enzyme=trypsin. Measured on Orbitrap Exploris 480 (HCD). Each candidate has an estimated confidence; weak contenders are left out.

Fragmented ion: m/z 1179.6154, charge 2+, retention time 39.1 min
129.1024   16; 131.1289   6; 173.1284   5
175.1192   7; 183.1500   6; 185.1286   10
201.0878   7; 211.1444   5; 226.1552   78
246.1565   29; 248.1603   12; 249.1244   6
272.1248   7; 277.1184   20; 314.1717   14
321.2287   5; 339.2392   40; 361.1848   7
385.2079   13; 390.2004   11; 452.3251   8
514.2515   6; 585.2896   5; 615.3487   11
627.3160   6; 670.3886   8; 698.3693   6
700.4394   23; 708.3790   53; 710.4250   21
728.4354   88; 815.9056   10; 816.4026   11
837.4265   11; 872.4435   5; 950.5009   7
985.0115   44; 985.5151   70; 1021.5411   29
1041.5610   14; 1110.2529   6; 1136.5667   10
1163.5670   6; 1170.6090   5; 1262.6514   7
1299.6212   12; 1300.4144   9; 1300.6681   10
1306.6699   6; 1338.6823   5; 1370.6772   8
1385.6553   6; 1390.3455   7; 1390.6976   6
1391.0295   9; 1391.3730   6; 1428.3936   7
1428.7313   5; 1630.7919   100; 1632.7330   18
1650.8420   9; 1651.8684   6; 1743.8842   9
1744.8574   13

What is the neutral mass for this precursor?
Using (m/z − 1.00728) × 2, the mass is 2357.216 Da.

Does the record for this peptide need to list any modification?
Negative.

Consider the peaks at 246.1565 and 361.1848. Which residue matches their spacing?
The interval measures 115.0283 and matches aspartate (D), residue mass 115.0269.

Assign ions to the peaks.
175.12	y1 +R
246.16	y2 +A
361.18	y3 +D
708.38	y6 +PHI
837.43	y7 +E
950.50	y8 +L
1021.54	y9 +A
1136.57	y10 +D
1299.62	y11 +Y
1370.68	y12 +A
1630.79	y14 +PY
815.91	y14^2
1743.88	y15 +L
872.44	y15^2
985.01	y17^2 +PK
1041.56	y18^2 +L
277.12	b2 +FE
390.20	b3 +L
615.35	b5 +PK
728.44	b6 +L
1650.84	b14
710.43	b6-18
1390.70	b12-18
249.12	a2
700.44	a6
1170.61	precursor-18^2
183.15	internal-LP-28
185.13	internal-AL
211.14	internal-LP
226.16	internal-PK
314.17	internal-ALE
339.24	internal-LPK
452.33	internal-LPKL
670.39	internal-PKLPYA
816.40	y14^2+i
985.52	y17^2+i

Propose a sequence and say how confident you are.
1. FELPKLPYAYDALEPHIDAR (near certain)

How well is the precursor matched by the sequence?
A theoretical m/z of 1179.6101 puts the error at +4.5 ppm.